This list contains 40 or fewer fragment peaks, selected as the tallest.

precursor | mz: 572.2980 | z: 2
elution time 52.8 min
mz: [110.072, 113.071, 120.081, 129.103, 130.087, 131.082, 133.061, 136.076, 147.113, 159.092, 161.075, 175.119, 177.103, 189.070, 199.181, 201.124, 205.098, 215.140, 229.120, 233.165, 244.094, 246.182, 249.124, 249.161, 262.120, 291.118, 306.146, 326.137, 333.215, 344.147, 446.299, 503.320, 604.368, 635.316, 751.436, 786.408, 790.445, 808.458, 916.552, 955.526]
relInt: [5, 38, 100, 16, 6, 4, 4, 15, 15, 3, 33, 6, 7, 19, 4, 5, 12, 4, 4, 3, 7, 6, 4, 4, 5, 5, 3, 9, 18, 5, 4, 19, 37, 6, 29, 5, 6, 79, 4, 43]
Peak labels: y1 = 147.113, y2 = 246.182, y3 = 333.215, y4 = 446.299, y5 = 503.320, y6 = 604.368, y7 = 751.436, y8 = 808.458, y9 = 955.526, b2 = 189.070, y1-H2O = 129.103, y1-NH3 = 130.087, y8-H2O = 790.445, a2 = 161.075, internal FG-CO = 177.103, internal LS = 201.124, internal FG = 205.098, internal FT = 249.124, internal GFT = 306.146, immonium F = 120.081
Candidates, best first:
  GMFGFTGLSVK | 99%
Mods: none
Elemental formula: C53H82N12O14S
Calculated mass: 1142.5794 Da
Precursor mass error: +1.8 ppm
Observed mass: 1142.581 Da
Stretches of unproven order: G1-M2

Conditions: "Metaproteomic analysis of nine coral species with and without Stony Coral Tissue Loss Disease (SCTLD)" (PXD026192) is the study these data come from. Metaproteomic survey of the coral holobiont in nine reef-building coral species sampled as apparently healthy colonies or colonies with Stony Coral Tissue Loss Disease (SCTLD), to find molecular traits of disease progression shared across species. The runs here cover six species. Recorded for this sample: organism: Pseudodiploria clivosa; material: coral nubbin (tissue with skeleton). Protein digestion was performed with trypsin. MS instrument: Orbitrap Fusion Lumos.